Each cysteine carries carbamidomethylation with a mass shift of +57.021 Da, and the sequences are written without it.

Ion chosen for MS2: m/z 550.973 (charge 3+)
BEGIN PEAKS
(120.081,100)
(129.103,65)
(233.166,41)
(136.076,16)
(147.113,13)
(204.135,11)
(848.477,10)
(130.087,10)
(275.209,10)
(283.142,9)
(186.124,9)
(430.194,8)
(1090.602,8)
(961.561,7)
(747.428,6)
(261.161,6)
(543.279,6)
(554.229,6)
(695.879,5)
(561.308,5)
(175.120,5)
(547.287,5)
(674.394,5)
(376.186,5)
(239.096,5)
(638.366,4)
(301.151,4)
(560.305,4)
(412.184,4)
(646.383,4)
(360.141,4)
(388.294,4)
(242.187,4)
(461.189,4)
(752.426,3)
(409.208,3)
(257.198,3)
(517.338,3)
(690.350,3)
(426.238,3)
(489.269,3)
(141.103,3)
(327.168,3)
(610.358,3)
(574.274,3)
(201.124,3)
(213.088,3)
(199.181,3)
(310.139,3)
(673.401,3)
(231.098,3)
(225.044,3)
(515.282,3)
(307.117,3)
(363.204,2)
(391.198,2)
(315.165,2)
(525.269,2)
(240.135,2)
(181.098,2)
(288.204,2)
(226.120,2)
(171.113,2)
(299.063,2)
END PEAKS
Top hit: FLDGKEITTEEIKK (confidence 0.99)
Intensity explained: 72%; Bonds covered: 12 of 13; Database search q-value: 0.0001; Species: Kuenenia stuttgartiensis; Neutral mass: 1649.897 Da
Annotation: 120.08 = imm(F), 129.10 = y1-H2O, 130.09 = y1-NH3, 147.11 = y1, 186.12 = int. GK, 213.09 = int. TE-H2O, 231.10 = int. TE, 233.17 = a2, 242.19 = int. IK, 257.20 = y2-H2O, 261.16 = b2, 275.21 = y2, 301.15 = int. DGK, 315.17 = int. GKE, 360.14 = int. TEE, 376.19 = b3, 388.29 = y3, 430.19 = int. DGKE, 461.19 = int. TTEE, 517.34 = y4, 561.31 = b5, 638.37 = y11++, 646.38 = y5, 690.35 = b6, 695.88 = y12++, 747.43 = y6, 752.43 = y13++, 848.48 = y7, 961.56 = y8, 1090.60 = y9

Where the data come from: The study's record names Candidatus Kuenenia stuttgartensis and Candidatus Brocadia sapporoensis. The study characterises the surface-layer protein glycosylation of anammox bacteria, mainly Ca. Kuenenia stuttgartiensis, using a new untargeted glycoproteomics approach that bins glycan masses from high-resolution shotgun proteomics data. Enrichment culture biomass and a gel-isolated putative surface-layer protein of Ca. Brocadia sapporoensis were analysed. Recorded for this sample: material: enrichment culture biomass. The protein sample was treated with trypsin for digestion. Note that the data were acquired on Q Exactive with HCD fragmentation.